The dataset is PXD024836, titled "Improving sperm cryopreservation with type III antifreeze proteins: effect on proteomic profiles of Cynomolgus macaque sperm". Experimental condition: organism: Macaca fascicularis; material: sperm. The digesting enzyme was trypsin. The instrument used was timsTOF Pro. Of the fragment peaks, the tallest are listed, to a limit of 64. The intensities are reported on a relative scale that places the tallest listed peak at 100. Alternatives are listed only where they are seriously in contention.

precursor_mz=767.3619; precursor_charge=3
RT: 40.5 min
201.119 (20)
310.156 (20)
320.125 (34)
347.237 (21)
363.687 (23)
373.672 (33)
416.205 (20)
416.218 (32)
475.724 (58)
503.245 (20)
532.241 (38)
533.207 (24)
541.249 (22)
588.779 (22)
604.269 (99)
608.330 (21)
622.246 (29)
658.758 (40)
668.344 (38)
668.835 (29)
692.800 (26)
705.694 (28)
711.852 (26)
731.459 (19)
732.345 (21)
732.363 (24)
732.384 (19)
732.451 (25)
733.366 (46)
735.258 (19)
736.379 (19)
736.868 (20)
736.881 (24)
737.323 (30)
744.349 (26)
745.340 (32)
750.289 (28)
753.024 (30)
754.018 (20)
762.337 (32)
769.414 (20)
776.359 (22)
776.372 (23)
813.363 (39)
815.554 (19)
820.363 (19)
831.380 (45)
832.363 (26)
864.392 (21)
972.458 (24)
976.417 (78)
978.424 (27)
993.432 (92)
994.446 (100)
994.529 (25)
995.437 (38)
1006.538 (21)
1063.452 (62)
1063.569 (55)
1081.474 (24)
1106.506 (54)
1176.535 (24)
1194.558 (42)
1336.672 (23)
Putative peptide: KAQDTAESYSLISMK[Carbamyl]GMGDPK [0.40]; else something else [0.60]
Precursor neutral mass: 2299.064 Da
Fragment annotation: 416.218 is y(4), 532.241 is b(10)-H2O++, 541.249 is b(10)++, 588.779 is b(11)-H2O++, 604.269 is y(6), 744.349 is b(7), 813.363 is b(8)-H2O, 831.380 is b(8), 976.417 is y(9)-NH3, 978.424 is y(18)-NH3++, 993.432 is y(9), 994.446 is b(9), 1063.452 is b(10)-H2O, 1081.474 is b(10), 1106.506 is y(10), 1176.535 is b(11)-H2O, 1194.558 is b(11)